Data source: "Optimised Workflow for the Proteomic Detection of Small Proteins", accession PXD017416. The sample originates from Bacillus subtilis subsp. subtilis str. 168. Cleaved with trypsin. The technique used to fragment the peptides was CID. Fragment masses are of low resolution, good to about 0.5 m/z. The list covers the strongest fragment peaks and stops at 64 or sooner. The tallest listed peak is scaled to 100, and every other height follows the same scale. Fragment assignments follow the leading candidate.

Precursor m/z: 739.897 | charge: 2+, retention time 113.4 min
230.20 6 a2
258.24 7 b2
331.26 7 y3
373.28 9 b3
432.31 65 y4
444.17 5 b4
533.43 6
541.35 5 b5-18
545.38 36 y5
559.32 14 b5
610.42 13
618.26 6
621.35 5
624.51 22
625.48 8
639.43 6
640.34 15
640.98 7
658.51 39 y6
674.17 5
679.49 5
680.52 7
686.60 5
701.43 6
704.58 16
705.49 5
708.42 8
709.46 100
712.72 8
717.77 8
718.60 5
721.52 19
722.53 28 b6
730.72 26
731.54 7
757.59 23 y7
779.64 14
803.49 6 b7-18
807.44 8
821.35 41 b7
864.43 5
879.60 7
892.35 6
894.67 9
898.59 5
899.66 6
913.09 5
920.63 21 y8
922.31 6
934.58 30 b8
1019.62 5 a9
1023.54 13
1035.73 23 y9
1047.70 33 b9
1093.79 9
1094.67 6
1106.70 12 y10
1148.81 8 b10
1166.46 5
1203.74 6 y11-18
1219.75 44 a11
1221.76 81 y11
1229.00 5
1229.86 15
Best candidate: [+57.0215]-TVDADYVLITVGR [possible, 60%]; other [possible, 40%]